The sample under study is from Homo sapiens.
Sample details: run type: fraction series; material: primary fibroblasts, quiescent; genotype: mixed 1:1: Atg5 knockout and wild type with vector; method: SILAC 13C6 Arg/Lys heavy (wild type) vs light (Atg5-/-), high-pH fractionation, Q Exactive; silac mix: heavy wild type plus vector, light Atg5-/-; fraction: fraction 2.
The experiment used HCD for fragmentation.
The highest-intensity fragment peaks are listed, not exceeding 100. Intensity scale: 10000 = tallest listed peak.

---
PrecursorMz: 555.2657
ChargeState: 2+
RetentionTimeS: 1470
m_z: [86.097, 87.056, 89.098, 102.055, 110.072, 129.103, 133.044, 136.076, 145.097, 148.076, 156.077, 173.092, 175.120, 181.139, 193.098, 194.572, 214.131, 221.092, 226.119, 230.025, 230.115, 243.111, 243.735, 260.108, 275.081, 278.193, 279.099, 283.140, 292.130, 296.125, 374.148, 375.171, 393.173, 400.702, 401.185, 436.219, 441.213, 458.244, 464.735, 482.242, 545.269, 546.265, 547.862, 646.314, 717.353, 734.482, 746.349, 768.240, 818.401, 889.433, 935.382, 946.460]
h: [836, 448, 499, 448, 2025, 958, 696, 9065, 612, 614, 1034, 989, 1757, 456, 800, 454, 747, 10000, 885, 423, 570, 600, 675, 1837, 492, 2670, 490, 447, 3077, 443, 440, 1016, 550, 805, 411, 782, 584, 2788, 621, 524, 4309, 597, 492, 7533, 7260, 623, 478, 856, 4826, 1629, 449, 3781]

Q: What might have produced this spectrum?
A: {"YGATATSPGER": "99%"}

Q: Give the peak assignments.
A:
102.06 imm(E)
136.08 imm(Y)
145.10 internal AT-CO
173.09 internal AT
175.12 y1
193.10 a2
221.09 b2
230.12 internal GAT
292.13 b3
375.17 b4-H2O
393.17 b4
400.70 y8-H2O(2+)
436.22 y9-H2O(2+)
441.21 y4-NH3
545.27 y5
546.27 p-H2O(2+)
646.31 y6
717.35 y7
818.40 y8
889.43 y9
946.46 y10

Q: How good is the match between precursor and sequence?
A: Against the calculated m/z of 555.2647, the error is +1.8 ppm.